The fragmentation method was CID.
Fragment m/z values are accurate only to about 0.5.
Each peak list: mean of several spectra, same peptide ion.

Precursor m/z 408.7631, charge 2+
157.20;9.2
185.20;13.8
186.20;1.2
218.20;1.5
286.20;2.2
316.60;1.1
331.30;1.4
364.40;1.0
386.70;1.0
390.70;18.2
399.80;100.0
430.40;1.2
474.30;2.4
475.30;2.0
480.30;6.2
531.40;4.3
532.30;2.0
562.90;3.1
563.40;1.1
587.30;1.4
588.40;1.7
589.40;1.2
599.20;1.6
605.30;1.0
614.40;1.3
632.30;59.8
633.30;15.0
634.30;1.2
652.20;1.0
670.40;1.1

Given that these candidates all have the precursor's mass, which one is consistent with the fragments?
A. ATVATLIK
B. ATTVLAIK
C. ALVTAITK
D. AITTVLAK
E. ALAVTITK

D, sequence AITTVLAK. Matched b and y ions per candidate: 2 for A, 2 for B, 4 for C, 10 for D and 4 for E.

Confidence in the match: very high, 99%
Peak identities: [(157.20, "a2"), (185.20, "b2"), (286.20, "b3"), (399.80, "p-H2O^2"), (531.40, "y5"), (532.30, "y5 M+1"), (632.30, "y6"), (633.30, "y6 M+1")]